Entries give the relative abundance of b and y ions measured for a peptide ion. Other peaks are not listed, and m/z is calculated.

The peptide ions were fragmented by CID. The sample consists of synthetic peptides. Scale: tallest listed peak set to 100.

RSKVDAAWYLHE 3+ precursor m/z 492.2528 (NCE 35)
[148.0604, 1] (y1+)
[186.6213, 6] (b3++)
[199.6053, 6] (y3++)
[236.1555, 6] (b4++)
[244.1404, 7] (b2+)
[281.1370, 3] (y4++)
[285.1194, 52] (y2+)
[293.6690, 70] (b5++)
[329.1876, 30] (b6++)
[364.7061, 28] (b7++)
[372.2354, 25] (b3+)
[374.1767, 14] (y5++)
[398.2034, 34] (y3+)
[409.6952, 15] (y6++)
[445.2138, 13] (y7++)
[457.7458, 52] (b8++)
[471.3038, 76] (b4+)
[502.7273, 11] (y8++)
[539.2775, 34] (b9++)
[552.2615, 10] (y9++)
[561.2667, 82] (y4+)
[586.3307, 44] (b5+)
[595.8195, 52] (b10++)
[616.3090, 14] (y10++)
[657.3679, 24] (b6+)
[664.3489, 37] (b11++)
[728.4050, 28] (b7+)
[747.3461, 100] (y5+)
[818.3832, 31] (y6+)
[889.4203, 31] (y7+)
[914.4843, 3] (b8+)
[1004.4472, 14] (y8+)
[1077.5476, 1] (b9+)
[1190.6317, 1] (b10+)

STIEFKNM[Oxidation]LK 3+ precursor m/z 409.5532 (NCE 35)
[189.0870, 8] (b2+)
[398.7229, 15] (y6++)
[431.2137, 1] (b4+)
[463.2442, 8] (y7++)
[519.7863, 100] (y8++)
[570.3101, 5] (y9++)

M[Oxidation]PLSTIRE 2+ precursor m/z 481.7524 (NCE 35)
[245.0954, 27] (b2+)
[304.1616, 14] (y2+)
[358.1795, 31] (b3+)
[359.7083, 1] (y6++)
[408.2258, 37] (b7++)
[417.2456, 24] (y3+)
[445.2115, 9] (b4+)
[518.2933, 31] (y4+)
[546.2592, 1] (b5+)
[605.3253, 100] (y5+)
[718.4094, 47] (y6+)
[815.4622, 19] (y7+)